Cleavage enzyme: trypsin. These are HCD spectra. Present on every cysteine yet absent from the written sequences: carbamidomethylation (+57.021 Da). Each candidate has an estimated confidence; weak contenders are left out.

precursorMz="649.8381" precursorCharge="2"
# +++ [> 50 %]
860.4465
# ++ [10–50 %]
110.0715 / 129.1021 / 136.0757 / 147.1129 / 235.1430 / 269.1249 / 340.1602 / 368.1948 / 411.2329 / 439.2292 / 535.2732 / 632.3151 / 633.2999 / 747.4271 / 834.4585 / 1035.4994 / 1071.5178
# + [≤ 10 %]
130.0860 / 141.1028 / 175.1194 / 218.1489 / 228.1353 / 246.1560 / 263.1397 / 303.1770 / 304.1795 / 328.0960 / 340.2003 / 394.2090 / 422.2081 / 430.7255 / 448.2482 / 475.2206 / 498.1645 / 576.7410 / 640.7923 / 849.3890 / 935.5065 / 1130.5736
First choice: APGNVPLSDTTAR (prob. 99%)
Modifications: none; Formula: C54H91N17O20; Intensity explained: 44%; Cleavages seen: 6 of 12; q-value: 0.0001; Observed mass: 1297.662 Da; Residues the ladder does not order: A1-P2, G3-N4, P6-D9
Fragment matches: 175.1194 y1+ | 246.1560 y2+ | 448.2482 y4+ | 860.4465 y8+ | 430.7255 y8++ | 1130.5736 y11+ | 340.1602 b4+ | 439.2292 b5+ | 422.2081 b5-NH3+ | 1035.4994 b11-H2O+ | 141.1028 a2+ | 411.2329 a5+ | 269.1249 internal PGN | 368.1948 internal PGNV